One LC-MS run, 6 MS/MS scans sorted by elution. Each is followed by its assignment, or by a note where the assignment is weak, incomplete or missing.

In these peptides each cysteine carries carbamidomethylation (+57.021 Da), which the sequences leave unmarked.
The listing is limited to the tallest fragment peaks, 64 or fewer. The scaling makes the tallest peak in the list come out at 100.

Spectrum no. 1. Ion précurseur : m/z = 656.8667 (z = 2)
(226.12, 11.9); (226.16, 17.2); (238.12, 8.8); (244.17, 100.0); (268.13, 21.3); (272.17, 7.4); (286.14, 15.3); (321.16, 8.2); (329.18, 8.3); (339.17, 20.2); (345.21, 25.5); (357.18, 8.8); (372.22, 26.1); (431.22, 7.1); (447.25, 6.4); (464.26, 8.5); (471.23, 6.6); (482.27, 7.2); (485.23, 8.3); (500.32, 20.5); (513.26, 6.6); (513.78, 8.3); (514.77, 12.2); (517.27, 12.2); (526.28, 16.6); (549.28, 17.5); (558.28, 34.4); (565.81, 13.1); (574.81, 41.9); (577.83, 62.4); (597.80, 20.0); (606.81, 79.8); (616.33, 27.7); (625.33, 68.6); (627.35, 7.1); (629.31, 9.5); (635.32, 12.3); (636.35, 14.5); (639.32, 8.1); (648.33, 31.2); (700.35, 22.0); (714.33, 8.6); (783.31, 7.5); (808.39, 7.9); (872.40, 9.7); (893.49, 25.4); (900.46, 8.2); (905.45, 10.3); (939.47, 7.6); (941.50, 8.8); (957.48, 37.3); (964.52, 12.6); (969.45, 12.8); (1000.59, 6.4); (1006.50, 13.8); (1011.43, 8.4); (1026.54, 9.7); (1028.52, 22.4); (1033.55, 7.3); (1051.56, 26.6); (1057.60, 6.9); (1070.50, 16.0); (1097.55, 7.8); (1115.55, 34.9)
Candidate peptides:
* SAPGGGSK[Lactyl]VPQKK, less likely
Marked peaks: b3-18 238.12, y4 500.32, b12-18^2+ 574.81, y11^2+ 577.83, y9 1000.59, y10 1057.60

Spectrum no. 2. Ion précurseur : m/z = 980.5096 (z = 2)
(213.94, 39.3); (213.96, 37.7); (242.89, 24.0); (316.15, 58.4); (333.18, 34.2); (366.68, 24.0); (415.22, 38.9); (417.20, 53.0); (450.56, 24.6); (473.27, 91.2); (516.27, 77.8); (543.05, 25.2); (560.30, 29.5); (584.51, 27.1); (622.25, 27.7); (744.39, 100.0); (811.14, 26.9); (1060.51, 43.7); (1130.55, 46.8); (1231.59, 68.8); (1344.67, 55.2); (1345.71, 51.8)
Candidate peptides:
* VTDK[Lactyl]VLTANSNPSSPSAAK as its M+1 isotope, about even
Marked peaks: b3 316.15, internal-DK[Lactyl]V 415.22, internal-TDK[Lactyl] 417.20, y5 473.27, b4 516.27, y6 560.30, y8 744.39, y12 1130.55, y13 1231.59, y14 1344.67

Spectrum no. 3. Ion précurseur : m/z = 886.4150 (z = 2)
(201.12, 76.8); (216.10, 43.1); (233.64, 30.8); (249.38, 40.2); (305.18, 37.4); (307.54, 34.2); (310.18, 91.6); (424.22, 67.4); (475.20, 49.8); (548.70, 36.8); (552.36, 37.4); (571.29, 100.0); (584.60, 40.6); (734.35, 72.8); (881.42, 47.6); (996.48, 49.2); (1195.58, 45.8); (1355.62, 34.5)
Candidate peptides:
* TVSQCK[Lactyl]NFYFNYK as its M+1 isotope, highly likely
Marked peaks: b2 201.12, internal-SQ 216.10, y2 310.18, y3 424.22, internal-CK[Lactyl]N 475.20, y4 571.29, y5 734.35, y6 881.42, y8 1195.58, y9 1355.62

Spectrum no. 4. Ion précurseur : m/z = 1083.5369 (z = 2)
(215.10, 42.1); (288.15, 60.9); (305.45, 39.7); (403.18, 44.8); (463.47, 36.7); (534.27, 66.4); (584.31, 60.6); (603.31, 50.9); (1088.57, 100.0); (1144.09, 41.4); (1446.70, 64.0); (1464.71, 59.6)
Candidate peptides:
* SK[Lactyl]DSLVQSCPGSLSLCAGVK as its M+1 isotope, about even
Marked peaks: b2 288.15, b3 403.18, y5 534.27, b5 603.31, y11 1088.57, y14-17 1446.70

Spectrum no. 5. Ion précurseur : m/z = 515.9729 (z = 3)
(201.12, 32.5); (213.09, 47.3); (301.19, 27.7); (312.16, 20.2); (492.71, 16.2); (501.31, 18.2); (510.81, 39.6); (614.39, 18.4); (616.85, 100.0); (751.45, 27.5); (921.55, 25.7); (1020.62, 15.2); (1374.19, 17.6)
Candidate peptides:
* ISIPDVGLHLK[Lactyl]GPK, more likely than not
Marked peaks: b2 201.12, internal-PD 213.09, y3 301.19, internal-PDV 312.16, y4 501.31, y9^2+ 510.81, y5 614.39, y11^2+ 616.85, y6 751.45, y8 921.55, y9 1020.62

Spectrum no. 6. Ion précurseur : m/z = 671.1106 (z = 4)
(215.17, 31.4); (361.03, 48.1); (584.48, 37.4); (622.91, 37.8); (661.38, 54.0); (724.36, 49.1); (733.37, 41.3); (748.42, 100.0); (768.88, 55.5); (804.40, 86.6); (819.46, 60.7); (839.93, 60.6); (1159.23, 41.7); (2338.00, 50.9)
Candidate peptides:
* KVEHEISEGNVATAAAAALASAATK[Lactyl]AK, less likely
Marked peaks: y6 661.38, b14-18^2+ 724.36, b14^2+ 733.37, y7 748.42, b15^2+ 768.88, b16^2+ 804.40, y8 819.46, b17^2+ 839.93

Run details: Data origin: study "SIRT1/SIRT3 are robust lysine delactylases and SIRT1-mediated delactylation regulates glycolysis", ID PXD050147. This sample is of Homo sapiens origin. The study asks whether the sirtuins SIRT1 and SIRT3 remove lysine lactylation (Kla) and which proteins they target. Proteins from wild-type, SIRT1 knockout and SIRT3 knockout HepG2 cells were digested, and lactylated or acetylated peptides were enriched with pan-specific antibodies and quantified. Sample details: strain: HepG2; material: cells; health: hepatoblastoma; genotype: SIRT1 knockout; extract: lysine lactylation peptide enrichment (pan anti-Kla). Digestion was done with trypsin. Spectra were recorded on Q Exactive HF using HCD fragmentation.